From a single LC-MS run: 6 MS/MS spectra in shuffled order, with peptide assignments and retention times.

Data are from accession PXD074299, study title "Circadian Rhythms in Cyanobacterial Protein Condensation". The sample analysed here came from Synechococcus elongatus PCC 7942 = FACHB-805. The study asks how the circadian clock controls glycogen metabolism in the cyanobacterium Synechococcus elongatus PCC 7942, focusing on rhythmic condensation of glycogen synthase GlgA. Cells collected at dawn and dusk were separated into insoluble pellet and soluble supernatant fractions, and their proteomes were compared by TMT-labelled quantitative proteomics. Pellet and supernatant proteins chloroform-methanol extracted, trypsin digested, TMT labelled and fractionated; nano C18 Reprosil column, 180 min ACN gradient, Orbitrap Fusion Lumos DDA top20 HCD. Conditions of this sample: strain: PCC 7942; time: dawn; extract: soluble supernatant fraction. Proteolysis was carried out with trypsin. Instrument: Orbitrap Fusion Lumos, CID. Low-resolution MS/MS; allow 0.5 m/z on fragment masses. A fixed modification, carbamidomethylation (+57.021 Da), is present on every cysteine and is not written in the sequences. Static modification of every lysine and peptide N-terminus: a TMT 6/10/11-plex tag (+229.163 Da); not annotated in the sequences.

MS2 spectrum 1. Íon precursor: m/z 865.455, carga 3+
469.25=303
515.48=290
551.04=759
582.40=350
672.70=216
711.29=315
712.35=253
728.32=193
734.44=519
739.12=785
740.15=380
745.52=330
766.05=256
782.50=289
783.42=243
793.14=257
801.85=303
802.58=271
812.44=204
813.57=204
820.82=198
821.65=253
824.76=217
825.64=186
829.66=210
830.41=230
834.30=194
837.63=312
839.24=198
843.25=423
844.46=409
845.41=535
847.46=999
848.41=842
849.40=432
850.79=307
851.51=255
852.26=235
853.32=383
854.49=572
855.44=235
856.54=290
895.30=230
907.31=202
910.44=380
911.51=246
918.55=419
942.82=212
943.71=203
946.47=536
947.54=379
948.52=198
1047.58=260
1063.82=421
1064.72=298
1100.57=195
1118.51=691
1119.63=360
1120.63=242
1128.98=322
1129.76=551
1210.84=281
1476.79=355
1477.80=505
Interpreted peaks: 469.25 -> y3, 582.40 -> y4, 711.29 -> y5, 782.50 -> y6, 853.32 -> y7, 910.44 -> y8, 1476.79 -> y13, 739.12 -> y13^2, 824.76 -> y15^2, 734.44 -> b5, 847.46 -> b6, 946.47 -> b7, 1047.58 -> b8, 1118.51 -> b9, 843.25 -> b14^2, 907.31 -> b16^2, 942.82 -> b17^2, 1063.82 -> b19^2, 1128.98 -> b20^2, 1210.84 -> b21^2, 1100.57 -> b9-H2O, 911.51 -> y8 isotope, 947.54 -> b7 isotope, 1119.63 -> b9 isotope
Call: CSASVLVTAPLQDLGAAELMYR [99%]
Elution time: 93.6 minutes

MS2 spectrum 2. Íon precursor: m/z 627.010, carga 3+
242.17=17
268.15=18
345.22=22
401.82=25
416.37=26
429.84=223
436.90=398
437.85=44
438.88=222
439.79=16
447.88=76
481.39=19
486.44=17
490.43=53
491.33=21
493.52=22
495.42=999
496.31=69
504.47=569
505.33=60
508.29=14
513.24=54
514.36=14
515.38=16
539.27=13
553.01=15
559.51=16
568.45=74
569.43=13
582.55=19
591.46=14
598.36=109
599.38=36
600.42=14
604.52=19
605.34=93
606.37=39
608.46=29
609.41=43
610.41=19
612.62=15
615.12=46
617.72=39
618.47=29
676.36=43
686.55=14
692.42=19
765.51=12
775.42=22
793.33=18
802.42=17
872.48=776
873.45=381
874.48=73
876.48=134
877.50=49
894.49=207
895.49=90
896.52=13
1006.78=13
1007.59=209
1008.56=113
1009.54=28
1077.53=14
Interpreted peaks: 605.34 -> y5, 676.36 -> y6, 872.48 -> y8, 436.90 -> y8^2, 493.52 -> y9^2, 894.49 -> b6, 1007.59 -> b7, 504.47 -> b7^2, 876.48 -> b6-H2O, 495.42 -> b7-H2O^2, 606.37 -> y5 isotope, 873.45 -> y8 isotope, 877.50 -> b6-H2O isotope, 895.49 -> b6 isotope, 1008.56 -> b7 isotope
Call: SDLFTTIPVAPEGFR [99%]
Elution time: 85.0 minutes

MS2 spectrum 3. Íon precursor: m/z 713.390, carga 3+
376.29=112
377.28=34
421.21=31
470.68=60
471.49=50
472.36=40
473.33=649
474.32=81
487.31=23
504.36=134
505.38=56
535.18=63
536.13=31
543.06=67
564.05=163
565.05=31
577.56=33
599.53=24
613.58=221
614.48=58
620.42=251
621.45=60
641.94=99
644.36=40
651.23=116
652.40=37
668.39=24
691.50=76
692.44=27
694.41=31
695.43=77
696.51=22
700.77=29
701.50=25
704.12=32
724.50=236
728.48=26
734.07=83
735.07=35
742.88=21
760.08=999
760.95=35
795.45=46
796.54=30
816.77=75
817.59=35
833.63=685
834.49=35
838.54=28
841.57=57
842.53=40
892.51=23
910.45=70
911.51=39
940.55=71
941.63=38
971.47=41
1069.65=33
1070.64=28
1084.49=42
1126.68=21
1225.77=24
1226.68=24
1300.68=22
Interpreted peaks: 376.29 -> y1, 473.33 -> y2, 620.42 -> y3, 691.50 -> y4, 838.54 -> y5, 644.36 -> b3, 971.47 -> b6, 1084.49 -> b7, 1300.68 -> b9, 651.23 -> b9^2, 724.50 -> b10^2, 760.08 -> b11^2, 833.63 -> b12^2, 641.94 -> b9-H2O^2, 487.31 -> a2, 377.28 -> y1 isotope, 474.32 -> y2 isotope, 621.45 -> y3 isotope, 692.44 -> y4 isotope
Call: WVEPTELSEFAFPK [99%]
Elution time: 92.4 minutes

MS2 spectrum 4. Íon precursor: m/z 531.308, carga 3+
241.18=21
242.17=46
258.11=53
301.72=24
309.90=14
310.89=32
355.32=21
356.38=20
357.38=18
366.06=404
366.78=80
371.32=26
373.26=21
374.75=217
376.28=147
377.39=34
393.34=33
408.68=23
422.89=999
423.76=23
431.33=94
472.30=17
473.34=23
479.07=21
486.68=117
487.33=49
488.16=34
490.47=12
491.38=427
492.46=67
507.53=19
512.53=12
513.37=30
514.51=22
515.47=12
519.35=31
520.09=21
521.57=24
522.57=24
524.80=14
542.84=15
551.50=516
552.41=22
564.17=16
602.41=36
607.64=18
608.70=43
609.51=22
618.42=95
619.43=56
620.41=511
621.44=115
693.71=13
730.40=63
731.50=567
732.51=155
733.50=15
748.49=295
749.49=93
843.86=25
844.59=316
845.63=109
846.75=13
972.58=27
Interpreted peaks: 376.28 -> y1, 491.38 -> y2, 620.41 -> y3, 748.49 -> y4, 374.75 -> y4^2, 431.33 -> y5^2, 393.34 -> b1, 618.42 -> b3, 731.50 -> b4, 844.59 -> b5, 422.89 -> b5^2, 972.58 -> b6, 486.68 -> b6^2, 551.50 -> b7^2, 602.41 -> y3-H2O, 366.06 -> b4^2 or y4-H2O^2, 377.39 -> y1 isotope, 492.46 -> y2 isotope, 621.44 -> y3 isotope, 732.51 -> b4 isotope, 749.49 -> y4 isotope, 845.63 -> b5 isotope
Call: YPQLLQEDK [99%]
Elution time: 71.1 minutes

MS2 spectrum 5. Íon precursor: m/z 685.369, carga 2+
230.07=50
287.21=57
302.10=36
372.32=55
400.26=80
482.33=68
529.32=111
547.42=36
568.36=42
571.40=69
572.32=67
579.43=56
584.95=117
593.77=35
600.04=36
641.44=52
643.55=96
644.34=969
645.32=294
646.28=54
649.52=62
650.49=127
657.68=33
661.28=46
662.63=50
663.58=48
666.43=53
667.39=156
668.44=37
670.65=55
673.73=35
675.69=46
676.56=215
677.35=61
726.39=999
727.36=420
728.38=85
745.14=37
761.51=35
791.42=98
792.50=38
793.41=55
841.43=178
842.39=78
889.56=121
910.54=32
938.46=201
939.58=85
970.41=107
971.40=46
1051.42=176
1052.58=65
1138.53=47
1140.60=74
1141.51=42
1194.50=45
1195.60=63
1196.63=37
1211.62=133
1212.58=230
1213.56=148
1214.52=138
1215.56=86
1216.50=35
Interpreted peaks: 579.43 -> y5, 726.39 -> y6, 841.43 -> y7, 970.41 -> y8, 287.21 -> b1, 400.26 -> b2, 529.32 -> b3, 644.34 -> b4, 791.42 -> b5, 938.46 -> b6, 1051.42 -> b7, 1138.53 -> b8, 1195.60 -> b9, 302.10 -> y3-NH3, 372.32 -> a2, 676.56 -> p-H2O^2, 645.32 -> b4 isotope, 727.36 -> y6 isotope, 792.50 -> b5 isotope, 842.39 -> y7 isotope, 939.58 -> b6 isotope, 971.40 -> y8 isotope, 1052.58 -> b7 isotope, 1196.63 -> b9 isotope
Call: GIEDFFLSGR [99%]
Elution time: 86.2 minutes

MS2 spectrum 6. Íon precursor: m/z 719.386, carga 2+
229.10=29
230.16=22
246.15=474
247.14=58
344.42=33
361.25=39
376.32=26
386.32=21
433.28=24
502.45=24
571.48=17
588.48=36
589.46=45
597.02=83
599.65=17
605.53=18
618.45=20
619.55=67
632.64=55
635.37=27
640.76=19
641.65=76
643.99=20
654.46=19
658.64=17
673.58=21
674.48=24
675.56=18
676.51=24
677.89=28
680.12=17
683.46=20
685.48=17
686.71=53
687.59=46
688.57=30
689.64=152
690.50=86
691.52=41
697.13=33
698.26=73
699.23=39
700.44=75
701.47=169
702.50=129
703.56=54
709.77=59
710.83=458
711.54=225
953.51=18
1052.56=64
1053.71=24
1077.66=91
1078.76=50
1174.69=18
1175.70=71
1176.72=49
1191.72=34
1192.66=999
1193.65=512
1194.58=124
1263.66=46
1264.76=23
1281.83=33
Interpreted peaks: 246.15 -> y2, 361.25 -> y3, 589.46 -> y5, 676.51 -> y6, 1052.56 -> y9, 386.32 -> b1, 1077.66 -> b7, 1192.66 -> b8, 597.02 -> b8^2, 1263.66 -> b9, 229.10 -> y2-NH3, 1174.69 -> b8-H2O, 1175.70 -> b8-NH3, 710.83 -> p-H2O^2, 1053.71 -> y9 isotope, 1078.76 -> b7 isotope, 1176.72 -> b8-NH3 isotope, 1193.65 -> b8 isotope, 1264.76 -> b9 isotope
Call: RVNYSVEDAR [99%]
Elution time: 55.7 minutes